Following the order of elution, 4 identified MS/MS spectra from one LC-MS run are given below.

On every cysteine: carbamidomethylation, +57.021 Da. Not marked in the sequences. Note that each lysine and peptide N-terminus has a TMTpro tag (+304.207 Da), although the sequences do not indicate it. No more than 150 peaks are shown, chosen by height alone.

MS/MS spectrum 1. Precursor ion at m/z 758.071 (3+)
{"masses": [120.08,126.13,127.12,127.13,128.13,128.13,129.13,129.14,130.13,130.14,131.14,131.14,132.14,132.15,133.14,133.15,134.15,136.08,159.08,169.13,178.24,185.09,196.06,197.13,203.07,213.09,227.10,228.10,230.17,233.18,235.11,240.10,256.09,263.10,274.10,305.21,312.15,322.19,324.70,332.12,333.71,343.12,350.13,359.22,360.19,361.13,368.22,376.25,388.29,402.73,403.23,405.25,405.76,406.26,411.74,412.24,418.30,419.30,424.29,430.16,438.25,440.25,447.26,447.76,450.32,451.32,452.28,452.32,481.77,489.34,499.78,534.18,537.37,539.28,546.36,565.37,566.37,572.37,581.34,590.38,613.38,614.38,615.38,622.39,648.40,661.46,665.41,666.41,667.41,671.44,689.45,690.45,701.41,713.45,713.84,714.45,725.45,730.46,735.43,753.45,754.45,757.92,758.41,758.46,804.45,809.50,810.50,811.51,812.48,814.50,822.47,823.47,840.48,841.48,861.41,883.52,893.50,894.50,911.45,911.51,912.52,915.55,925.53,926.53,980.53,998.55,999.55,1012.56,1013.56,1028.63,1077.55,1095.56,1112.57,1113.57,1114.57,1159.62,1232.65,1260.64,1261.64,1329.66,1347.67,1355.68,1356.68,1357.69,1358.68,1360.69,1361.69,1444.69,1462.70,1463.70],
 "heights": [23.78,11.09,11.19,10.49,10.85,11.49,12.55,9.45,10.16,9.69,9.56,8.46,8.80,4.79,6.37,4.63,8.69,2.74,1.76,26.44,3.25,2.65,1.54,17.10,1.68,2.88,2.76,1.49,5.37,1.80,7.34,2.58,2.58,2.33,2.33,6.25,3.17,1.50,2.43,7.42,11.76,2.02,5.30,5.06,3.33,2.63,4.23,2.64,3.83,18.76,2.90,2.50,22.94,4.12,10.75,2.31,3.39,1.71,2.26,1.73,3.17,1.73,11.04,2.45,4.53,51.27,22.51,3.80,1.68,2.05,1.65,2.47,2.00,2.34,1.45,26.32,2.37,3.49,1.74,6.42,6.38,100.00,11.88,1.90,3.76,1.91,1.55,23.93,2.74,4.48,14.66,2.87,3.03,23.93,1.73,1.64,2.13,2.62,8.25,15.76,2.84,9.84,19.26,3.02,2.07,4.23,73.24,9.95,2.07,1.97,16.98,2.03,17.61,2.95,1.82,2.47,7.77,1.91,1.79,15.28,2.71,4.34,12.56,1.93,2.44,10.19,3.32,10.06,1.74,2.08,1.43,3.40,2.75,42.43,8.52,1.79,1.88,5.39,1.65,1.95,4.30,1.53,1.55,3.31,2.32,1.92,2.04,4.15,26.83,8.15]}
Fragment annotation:
451.32 → y1 +K
614.38 → y2 +Y
713.45 → y3 +V
810.50 → y4 +P
405.76 → y4^2
925.53 → y5 +D
1012.56 → y6 +S
1159.62 → y7 +F
1361.69 → y9 +SD
452.28 → b1 +F
565.37 → b2 +I
666.41 → b3 +T
753.45 → b4 +S
840.48 → b5 +S
911.51 → b6 +A
998.55 → b7 +S
1113.57 → b8 +D
1260.64 → b9 +F
1347.67 → b10 +S
1462.70 → b11 +D
648.40 → b3-H2O
735.43 → b4-H2O
822.47 → b5-H2O
893.50 → b6-H2O
980.53 → b7-H2O
1095.56 → b8-H2O
1329.66 → b10-H2O
1444.69 → b11-H2O
424.29 → a1
537.37 → a2
725.45 → a4
812.48 → a5
883.52 → a6
1232.65 → a9
159.08 → internal SA
169.13 → internal PV-CO
185.09 → internal DP-CO
197.13 → internal PV
203.07 → internal SD
213.09 → internal DP
235.11 → internal FS
256.09 → internal ASD-H2O
263.10 → internal DF
274.10 → internal ASD
312.15 → internal DPV
332.12 → internal SDF-H2O
350.13 → internal SDF
360.19 → internal PVY
361.13 → internal SASD
120.08 → immonium F
136.08 → immonium Y
305.21 → whole tag
126.13 → tag reporter
127.12 → tag reporter
127.13 → tag reporter
128.13 → tag reporter
128.13 → tag reporter
129.13 → tag reporter
129.14 → tag reporter
130.13 → tag reporter
130.14 → tag reporter
131.14 → tag reporter
131.14 → tag reporter
132.14 → tag reporter
132.15 → tag reporter
133.14 → tag reporter
133.15 → tag reporter
134.15 → tag reporter
406.26 → y4^2 iso1
452.32 → y1 iso1
566.37 → b2 iso1
615.38 → y2 iso1
667.41 → b3 iso1
714.45 → y3 iso1
754.45 → b4 iso1
811.51 → y4 iso1
823.47 → b5-H2O iso1
841.48 → b5 iso1
894.50 → b6-H2O iso1
912.52 → b6 iso1
926.53 → y5 iso1
999.55 → b7 iso1
1013.56 → y6 iso1
1114.57 → b8 iso1
1261.64 → b9 iso1
1463.70 → b11 iso1
Leading candidate: FITSSASDFSDPVYK, confident
Elemental formula: C92[13C]14H160N18[15N]4O32
From protein: 3'-5' exoribonuclease 1 (ERI1, Q8IV48)
Neutral mass: 2271.191 Da
Order taken from the database: none

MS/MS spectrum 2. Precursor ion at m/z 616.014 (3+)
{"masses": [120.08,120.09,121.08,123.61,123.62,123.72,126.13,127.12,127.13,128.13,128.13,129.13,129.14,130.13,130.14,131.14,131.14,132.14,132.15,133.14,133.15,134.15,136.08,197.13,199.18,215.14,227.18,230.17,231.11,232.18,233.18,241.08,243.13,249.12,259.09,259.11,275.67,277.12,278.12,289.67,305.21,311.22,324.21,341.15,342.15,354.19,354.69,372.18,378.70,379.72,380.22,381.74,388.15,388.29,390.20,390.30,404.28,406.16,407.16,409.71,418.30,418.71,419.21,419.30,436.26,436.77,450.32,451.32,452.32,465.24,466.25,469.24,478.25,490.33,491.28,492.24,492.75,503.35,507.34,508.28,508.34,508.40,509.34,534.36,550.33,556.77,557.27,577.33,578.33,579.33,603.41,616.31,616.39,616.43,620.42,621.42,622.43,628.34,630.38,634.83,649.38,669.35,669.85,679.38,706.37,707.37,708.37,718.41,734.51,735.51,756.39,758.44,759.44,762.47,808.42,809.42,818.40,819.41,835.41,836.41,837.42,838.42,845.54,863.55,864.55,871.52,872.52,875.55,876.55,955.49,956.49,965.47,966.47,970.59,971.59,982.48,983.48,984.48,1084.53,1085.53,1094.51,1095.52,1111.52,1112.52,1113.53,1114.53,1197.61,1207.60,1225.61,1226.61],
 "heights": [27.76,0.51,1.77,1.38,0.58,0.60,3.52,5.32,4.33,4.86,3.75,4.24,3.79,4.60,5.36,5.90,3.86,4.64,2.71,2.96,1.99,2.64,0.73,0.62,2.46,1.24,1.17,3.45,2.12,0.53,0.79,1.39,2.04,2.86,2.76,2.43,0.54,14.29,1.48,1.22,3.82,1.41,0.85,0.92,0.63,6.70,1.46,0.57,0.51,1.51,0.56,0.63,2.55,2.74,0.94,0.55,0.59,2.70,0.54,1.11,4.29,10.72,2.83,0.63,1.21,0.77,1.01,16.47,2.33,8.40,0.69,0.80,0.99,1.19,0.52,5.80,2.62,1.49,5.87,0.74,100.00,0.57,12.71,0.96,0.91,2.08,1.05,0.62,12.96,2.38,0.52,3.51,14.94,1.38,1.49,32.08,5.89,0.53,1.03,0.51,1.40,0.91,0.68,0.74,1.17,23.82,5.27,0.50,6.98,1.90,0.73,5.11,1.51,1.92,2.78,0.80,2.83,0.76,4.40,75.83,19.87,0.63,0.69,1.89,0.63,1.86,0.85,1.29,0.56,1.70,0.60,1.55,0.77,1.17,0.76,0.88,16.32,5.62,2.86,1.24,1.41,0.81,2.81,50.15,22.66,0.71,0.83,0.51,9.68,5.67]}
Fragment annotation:
451.32 → y1 +K
508.34 → y2 +G
621.42 → y3 +L
311.22 → y3^2
734.51 → y4 +L
863.55 → y5 +E
465.24 → b1 +C
578.33 → b2 +L
707.37 → b3 +E
836.41 → b4 +E
983.48 → b5 +F
1112.52 → b6 +E
1225.61 → b7 +L
490.33 → y2-H2O
603.41 → y3-H2O
845.54 → y5-H2O
818.40 → b4-H2O
965.47 → b5-H2O
1094.51 → b6-H2O
1207.60 → b7-H2O
550.33 → a2
679.38 → a3
808.42 → a4
955.49 → a5
1084.53 → a6
1197.61 → a7
199.18 → internal LL-CO
215.14 → internal LE-CO
227.18 → internal LL
241.08 → internal EE-H2O
243.13 → internal LE
249.12 → internal EF-CO
259.09 → internal EE
259.11 → internal EF-H2O
277.12 → internal EF
372.18 → internal LEE
388.15 → internal EEF-H2O
390.20 → internal FEL
406.16 → internal EEF
120.08 → immonium F
305.21 → whole tag
126.13 → tag reporter
127.12 → tag reporter
127.13 → tag reporter
128.13 → tag reporter
128.13 → tag reporter
129.13 → tag reporter
129.14 → tag reporter
130.13 → tag reporter
130.14 → tag reporter
131.14 → tag reporter
131.14 → tag reporter
132.14 → tag reporter
132.15 → tag reporter
133.14 → tag reporter
133.15 → tag reporter
134.15 → tag reporter
121.08 → immonium F iso1
278.12 → internal EF iso1
407.16 → internal EEF iso1
452.32 → y1 iso1
466.25 → b1 iso1
509.34 → y2 iso1
579.33 → b2 iso1
622.43 → y3 iso1
708.37 → b3 iso1
735.51 → y4 iso1
809.42 → a4 iso1
819.41 → b4-H2O iso1
837.42 → b4 iso1
838.42 → b4 iso2
864.55 → y5 iso1
956.49 → a5 iso1
966.47 → b5-H2O iso1
984.48 → b5 iso1
1085.53 → a6 iso1
1095.52 → b6-H2O iso1
1113.53 → b6 iso1
1114.53 → b6 iso2
1226.61 → b7 iso1
Leading candidate: CLEEFELLGK, confident
Elemental formula: C71[13C]14H138N14[15N]4O24S
Neutral mass: 1845.020 Da
Order taken from the database: none

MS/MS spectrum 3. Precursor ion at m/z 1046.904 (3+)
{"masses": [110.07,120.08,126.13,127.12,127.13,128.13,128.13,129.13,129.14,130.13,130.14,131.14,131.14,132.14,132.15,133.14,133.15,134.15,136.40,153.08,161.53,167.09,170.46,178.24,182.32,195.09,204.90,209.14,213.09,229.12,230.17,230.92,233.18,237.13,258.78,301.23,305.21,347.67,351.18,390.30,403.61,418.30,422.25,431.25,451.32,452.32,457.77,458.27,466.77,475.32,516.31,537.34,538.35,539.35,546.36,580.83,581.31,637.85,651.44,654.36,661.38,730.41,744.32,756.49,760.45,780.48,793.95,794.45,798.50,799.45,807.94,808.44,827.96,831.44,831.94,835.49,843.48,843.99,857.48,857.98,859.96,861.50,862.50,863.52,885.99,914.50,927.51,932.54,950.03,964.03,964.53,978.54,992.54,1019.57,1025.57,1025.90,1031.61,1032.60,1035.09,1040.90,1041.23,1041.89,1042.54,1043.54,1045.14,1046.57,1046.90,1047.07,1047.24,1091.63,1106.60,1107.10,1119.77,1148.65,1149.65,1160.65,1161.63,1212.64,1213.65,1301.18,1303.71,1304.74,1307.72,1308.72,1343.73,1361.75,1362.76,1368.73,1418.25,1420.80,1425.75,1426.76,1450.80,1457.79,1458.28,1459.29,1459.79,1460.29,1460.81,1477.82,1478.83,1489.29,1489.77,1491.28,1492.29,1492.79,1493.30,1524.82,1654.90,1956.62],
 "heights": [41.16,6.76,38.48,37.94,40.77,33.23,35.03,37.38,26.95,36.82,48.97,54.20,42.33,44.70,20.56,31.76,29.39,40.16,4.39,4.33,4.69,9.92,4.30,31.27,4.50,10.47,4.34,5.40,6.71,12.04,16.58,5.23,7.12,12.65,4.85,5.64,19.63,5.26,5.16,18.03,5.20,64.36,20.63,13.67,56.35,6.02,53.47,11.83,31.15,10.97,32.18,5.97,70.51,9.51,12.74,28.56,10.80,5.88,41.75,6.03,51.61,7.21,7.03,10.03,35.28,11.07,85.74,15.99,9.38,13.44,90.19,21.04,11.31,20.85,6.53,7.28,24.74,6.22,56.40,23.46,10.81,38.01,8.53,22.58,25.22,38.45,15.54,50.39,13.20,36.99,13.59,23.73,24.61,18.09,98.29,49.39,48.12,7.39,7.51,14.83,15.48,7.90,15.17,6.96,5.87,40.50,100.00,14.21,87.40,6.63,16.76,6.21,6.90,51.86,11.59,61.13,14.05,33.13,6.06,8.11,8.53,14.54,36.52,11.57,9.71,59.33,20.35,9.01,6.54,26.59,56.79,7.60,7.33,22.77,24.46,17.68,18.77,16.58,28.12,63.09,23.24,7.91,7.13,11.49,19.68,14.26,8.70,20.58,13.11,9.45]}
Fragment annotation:
451.32 → y1 +K
538.35 → y2 +S
651.44 → y3 +I
780.48 → y4 +E
927.51 → y5 +M[+15.9949]
1042.54 → y6 +D
1212.64 → y8 +GI
1368.73 → y10 +GV
1425.75 → y11 +G
1524.82 → y12 +V
831.44 → y13^2 +H
859.96 → y14^2 +G
418.30 → b1 +L
475.32 → b2 +G
546.36 → b3 +A
661.38 → b4 +D
760.45 → b5 +V
861.50 → b6 +T
932.54 → b7 +A
1031.61 → b8 +V
1160.65 → b9 +E
1307.72 → b10 +F
1420.80 → b11 +L
1477.82 → b12 +G
807.94 → b13^2 +H
857.48 → b14^2 +V
885.99 → b15^2 +G
914.50 → b16^2 +G
964.03 → b17^2 +V
992.54 → b18^2 +G
1106.60 → b20^2 +ID
1301.18 → b23^2 +M[+15.9949]EI
863.52 → y5-CH4SO
978.54 → y6-CH4SO
1091.63 → y7-CH4SO
1148.65 → y8-CH4SO
1304.74 → y10-CH4SO
1361.75 → y11-CH4SO
799.45 → y13-CH4SO^2
1654.90 → y14-CH4SO
827.96 → y14-CH4SO^2
843.48 → b6-H2O
390.30 → a1
1025.57 → precursor-CH4SO^3
1040.90 → precursor-H2O^3
1046.90 → precursor^3
167.09 → internal GH-CO
195.09 → internal GH
209.14 → internal HV-CO
229.12 → internal VE
237.13 → internal HV
351.18 → internal GHVG
110.07 → immonium H
120.08 → immonium F
305.21 → whole tag
126.13 → tag reporter
127.12 → tag reporter
127.13 → tag reporter
128.13 → tag reporter
128.13 → tag reporter
129.13 → tag reporter
129.14 → tag reporter
130.13 → tag reporter
130.14 → tag reporter
131.14 → tag reporter
131.14 → tag reporter
132.14 → tag reporter
132.15 → tag reporter
133.14 → tag reporter
133.15 → tag reporter
134.15 → tag reporter
452.32 → y1 iso1
539.35 → y2 iso1
808.44 → b13^2 iso1
831.94 → y13^2 iso1
857.98 → b14^2 iso1
862.50 → b6 iso1
964.53 → b17^2 iso1
1025.90 → precursor-CH4SO^3 iso1
1032.60 → b8 iso1
1041.23 → precursor-H2O^3 iso1
1043.54 → y6 iso1
1047.24 → precursor^3 iso1
1107.10 → b20^2 iso1
1149.65 → y8-CH4SO iso1
1213.65 → y8 iso1
1308.72 → b10 iso1
1362.76 → y11-CH4SO iso1
1426.76 → y11 iso1
1478.83 → b12 iso1
Leading candidate: LGADVTAVEFLGHVGGVGIDM[+15.9949]EISK, confident
Elemental formula: C127[13C]14H230N30[15N]4O43S
From protein: Dihydrolipoyl dehydrogenase, mitochondrial (DLD, P09622)
Neutral mass: 3137.690 Da
Order taken from the database: none

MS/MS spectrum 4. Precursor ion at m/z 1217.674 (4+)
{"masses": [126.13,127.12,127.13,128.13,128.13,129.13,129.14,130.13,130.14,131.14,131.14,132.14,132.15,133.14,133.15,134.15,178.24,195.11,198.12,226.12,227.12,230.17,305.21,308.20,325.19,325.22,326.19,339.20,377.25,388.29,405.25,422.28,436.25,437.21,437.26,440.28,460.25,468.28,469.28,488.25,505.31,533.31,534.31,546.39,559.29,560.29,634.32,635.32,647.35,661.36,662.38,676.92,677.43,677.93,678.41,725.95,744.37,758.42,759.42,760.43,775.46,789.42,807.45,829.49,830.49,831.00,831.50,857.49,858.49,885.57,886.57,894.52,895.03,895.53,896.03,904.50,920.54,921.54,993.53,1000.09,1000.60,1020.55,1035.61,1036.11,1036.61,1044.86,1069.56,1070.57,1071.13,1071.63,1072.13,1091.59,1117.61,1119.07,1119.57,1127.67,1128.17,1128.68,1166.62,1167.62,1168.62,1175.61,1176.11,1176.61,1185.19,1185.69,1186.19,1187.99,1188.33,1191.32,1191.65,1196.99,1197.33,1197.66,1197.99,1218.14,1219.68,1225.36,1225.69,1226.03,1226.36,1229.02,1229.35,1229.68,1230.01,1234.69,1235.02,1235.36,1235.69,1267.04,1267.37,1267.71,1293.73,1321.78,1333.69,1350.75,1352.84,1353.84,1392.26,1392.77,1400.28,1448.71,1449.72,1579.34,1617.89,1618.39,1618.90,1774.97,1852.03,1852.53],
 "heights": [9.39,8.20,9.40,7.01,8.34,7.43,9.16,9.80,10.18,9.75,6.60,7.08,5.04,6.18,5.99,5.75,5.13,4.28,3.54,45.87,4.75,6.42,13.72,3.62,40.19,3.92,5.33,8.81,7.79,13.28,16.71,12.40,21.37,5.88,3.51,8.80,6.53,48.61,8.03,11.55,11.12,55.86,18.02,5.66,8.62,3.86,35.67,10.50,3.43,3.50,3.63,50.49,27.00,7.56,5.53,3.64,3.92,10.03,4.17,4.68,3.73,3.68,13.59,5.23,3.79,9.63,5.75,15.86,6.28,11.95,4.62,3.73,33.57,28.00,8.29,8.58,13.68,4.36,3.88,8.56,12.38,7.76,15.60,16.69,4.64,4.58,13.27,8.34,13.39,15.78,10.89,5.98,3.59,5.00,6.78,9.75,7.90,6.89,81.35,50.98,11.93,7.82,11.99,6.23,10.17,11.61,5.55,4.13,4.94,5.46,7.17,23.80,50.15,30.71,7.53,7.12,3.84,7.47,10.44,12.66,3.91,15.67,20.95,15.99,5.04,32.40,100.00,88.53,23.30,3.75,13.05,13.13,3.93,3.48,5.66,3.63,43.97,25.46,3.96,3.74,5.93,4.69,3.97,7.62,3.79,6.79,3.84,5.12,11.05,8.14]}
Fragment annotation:
634.32 → y6
1069.56 → y10
1166.62 → y11 +P
468.28 → b1 +Y
678.41 → b3 +PL
807.45 → b4 +E
920.54 → b5 +I
1352.84 → b6 +K
676.92 → b6^2
831.00 → b9^2 +PPN
895.03 → b10^2 +Q
1000.09 → b12^2 +PL
1035.61 → b13^2 +A
1071.13 → b14^2 +A
1127.67 → b15^2 +I
1185.19 → b16^2 +D
1196.99 → b24^3
1234.69 → b25^3 +L
1267.04 → b26^3 +P
440.28 → a1
195.11 → internal PP
198.12 → internal QP-CO
226.12 → internal QP
308.20 → internal LPP
325.19 → internal PQV
339.20 → internal QPL
405.25 → internal LPPP
436.25 → internal PPLQ
437.21 → internal PPNQ
488.25 → internal PQVY
533.31 → internal PPPLQ
546.39 → internal IK
559.29 → internal PQVYA
647.35 → internal PPNQPL
661.36 → internal PPLQPQ
662.38 → internal NDK
775.46 → internal NDKL
885.57 → internal PLEIK
305.21 → whole tag
126.13 → tag reporter
127.12 → tag reporter
127.13 → tag reporter
128.13 → tag reporter
128.13 → tag reporter
129.13 → tag reporter
129.14 → tag reporter
130.13 → tag reporter
130.14 → tag reporter
131.14 → tag reporter
131.14 → tag reporter
132.14 → tag reporter
132.15 → tag reporter
133.14 → tag reporter
133.15 → tag reporter
134.15 → tag reporter
227.12 → internal QP iso1
326.19 → internal PQV iso1
437.26 → internal PPLQ iso1
469.28 → b1 iso1
534.31 → internal PPPLQ iso1
560.29 → internal PQVYA iso1
635.32 → y6 iso1
677.43 → b6^2 iso1
677.93 → b6^2 iso2
831.50 → b9^2 iso1
886.57 → internal PLEIK iso1
895.53 → b10^2 iso1
896.03 → b10^2 iso2
921.54 → b5 iso1
1000.60 → b12^2 iso1
1036.11 → b13^2 iso1
1036.61 → b13^2 iso2
1070.57 → y10 iso1
1071.63 → b14^2 iso1
1072.13 → b14^2 iso2
1128.17 → b15^2 iso1
1128.68 → b15^2 iso2
1167.62 → y11 iso1
1168.62 → y11 iso2
1185.69 → b16^2 iso1
1186.19 → b16^2 iso2
1197.33 → b24^3 iso1
1197.66 → b24^3 iso2
1197.99 → b24^3 iso3
1235.02 → b25^3 iso1
1235.36 → b25^3 iso2
1235.69 → b25^3 iso3
1267.37 → b26^3 iso1
1267.71 → b26^3 iso2
1353.84 → b6 iso1
Leading candidate: YPLEIKPPNQPLAAIDSENVENDKLPPPLQPQVYAG, probable
Elemental formula: C204[13C]21H355N47[15N]6O65
From protein: Rab5 GDP/GTP exchange factor (RABGEF1, Q9UJ41)
Neutral mass: 4866.667 Da
Order taken from the database: P2-L3, P7-N9, P11-L12, S17-K24, P27-Q30, P31-G36

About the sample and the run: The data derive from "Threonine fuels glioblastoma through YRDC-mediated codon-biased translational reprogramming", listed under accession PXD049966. The sample originates from Homo sapiens. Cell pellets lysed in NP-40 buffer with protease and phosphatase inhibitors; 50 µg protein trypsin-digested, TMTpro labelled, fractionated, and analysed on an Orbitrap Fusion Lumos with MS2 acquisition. The protein sample was treated with trypsin for digestion. Measured on Orbitrap Fusion Lumos (HCD).